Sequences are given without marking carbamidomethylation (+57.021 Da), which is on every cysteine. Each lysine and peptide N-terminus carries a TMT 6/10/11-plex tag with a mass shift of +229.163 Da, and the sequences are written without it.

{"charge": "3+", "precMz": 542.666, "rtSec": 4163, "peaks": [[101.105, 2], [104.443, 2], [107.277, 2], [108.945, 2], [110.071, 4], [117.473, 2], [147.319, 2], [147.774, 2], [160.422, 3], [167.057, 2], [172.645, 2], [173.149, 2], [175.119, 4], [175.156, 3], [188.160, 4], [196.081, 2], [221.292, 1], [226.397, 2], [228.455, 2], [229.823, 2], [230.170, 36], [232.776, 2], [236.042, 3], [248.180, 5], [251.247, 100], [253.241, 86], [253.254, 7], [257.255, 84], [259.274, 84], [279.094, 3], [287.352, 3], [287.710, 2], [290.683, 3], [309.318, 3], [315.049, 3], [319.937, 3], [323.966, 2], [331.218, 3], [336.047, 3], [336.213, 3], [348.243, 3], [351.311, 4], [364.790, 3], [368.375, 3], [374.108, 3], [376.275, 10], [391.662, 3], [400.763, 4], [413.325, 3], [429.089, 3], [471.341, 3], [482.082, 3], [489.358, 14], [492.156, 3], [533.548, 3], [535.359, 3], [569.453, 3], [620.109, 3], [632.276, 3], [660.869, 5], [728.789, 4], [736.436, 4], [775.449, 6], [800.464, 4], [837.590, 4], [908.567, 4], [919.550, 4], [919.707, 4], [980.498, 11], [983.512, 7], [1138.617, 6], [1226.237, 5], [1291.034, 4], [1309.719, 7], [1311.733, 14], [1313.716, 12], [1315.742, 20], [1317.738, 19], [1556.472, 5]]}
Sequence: TKYGNDLK, probability 90%
Mods: only the fixed ones
Chemical formula: C65[13C]12H127N14[15N]3O20
Calculated mass: 1624.9757 Da
Cleavages seen: 5 of 7
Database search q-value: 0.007
From protein: Dynein heavy chain, axonemal (MGAL_10B063050, A0A8B6DPS1)
Protein positions: 3454-3461
Species: Mytilus galloprovincialis
Observed mass: 1624.976 Da
Residues the ladder does not order: K2-Y3, N5-D6
Assigned peaks: 230.170 cleaved tag, 331.218 b1+, 376.275 y1+, 489.358 y2+, 775.449 y5+, 908.567 b4+

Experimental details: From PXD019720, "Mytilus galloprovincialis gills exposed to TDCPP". In terms of species, the sample is from Mytilus galloprovincialis. Experimental condition: run type: fraction series; material: gills; mixed conditions: control, solvent control (acetone) and TDCPP 10 µg/L at 7 and 28 days; extract: high pH reversed-phase peptide fraction; fraction: fraction 6. The protease here was trypsin. Spectra were acquired on LTQ Orbitrap Elite.